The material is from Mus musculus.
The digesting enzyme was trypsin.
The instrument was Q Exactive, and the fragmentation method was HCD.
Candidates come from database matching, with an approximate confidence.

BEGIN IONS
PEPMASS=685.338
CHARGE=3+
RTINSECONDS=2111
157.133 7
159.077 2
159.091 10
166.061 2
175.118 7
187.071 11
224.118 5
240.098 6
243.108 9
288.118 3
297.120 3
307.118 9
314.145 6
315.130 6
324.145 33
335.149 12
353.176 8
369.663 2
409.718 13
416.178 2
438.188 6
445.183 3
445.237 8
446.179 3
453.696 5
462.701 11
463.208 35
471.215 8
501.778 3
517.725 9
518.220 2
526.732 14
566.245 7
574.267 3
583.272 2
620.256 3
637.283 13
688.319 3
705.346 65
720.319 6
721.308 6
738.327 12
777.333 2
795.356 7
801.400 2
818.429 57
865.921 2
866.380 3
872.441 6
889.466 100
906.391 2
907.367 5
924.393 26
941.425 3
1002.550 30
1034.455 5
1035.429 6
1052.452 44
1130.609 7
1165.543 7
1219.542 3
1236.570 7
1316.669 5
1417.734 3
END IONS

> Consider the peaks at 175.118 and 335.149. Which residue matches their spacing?
The interval measures 160.031 and matches cysteine (C) with carbamidomethylation, residue mass 160.031.

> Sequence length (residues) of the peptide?
Peptide length = 16 residues.

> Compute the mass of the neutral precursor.
Neutral mass = 3 × (m/z − 1.00728) = 2052.992 Da.

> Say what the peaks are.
{"y1": 175.118, "y2": 335.149, "y3": 463.208, "y4": 705.346, "y4 2+": 353.176, "y5": 818.429, "y5 2+": 409.718, "y6": 889.466, "y6 2+": 445.237, "y7": 1002.550, "y7 2+": 501.778, "y8": 1130.609, "y10": 1316.669, "b2": 324.145, "b3": 438.188, "b4": 566.245, "b5": 637.283, "b6": 738.327, "b7": 795.356, "b8": 924.393, "b8 2+": 462.701, "b9": 1052.452, "b9 2+": 526.732, "b10": 1165.543, "b10 2+": 583.272, "b11": 1236.570, "y3-NH3": 446.179, "y4-NH3": 688.319, "y5-NH3": 801.400, "y6-NH3": 872.441, "b5-NH3": 620.256, "b6-H2O": 720.319, "b6-NH3": 721.308, "b8-H2O": 906.391, "b8-NH3": 907.367, "b8-H2O 2+": 453.696, "b9-NH3": 1035.429, "b9-H2O 2+": 517.725, "b9-NH3 2+": 518.220, "b10-H2O 2+": 574.267, "b11-NH3": 1219.542, "int. TG": 159.077, "int. GE": 187.071, "int. NQ": 243.108, "int. TGE": 288.118, "int. GEQ-H2O": 297.120, "int. NQA": 314.145, "int. GEQ": 315.130, "int. TGEQ": 416.178, "Imm-W": 159.091}

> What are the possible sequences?
WHNQATGEQIAIK(+114.04)QC(+57.02)R, probability 0.99

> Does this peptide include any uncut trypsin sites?
Missed cleavages: none.

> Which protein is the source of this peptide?
Inhibitor of nuclear factor kappa-B kinase subunit beta (Ikbkb, O88351), residues 32 to 47.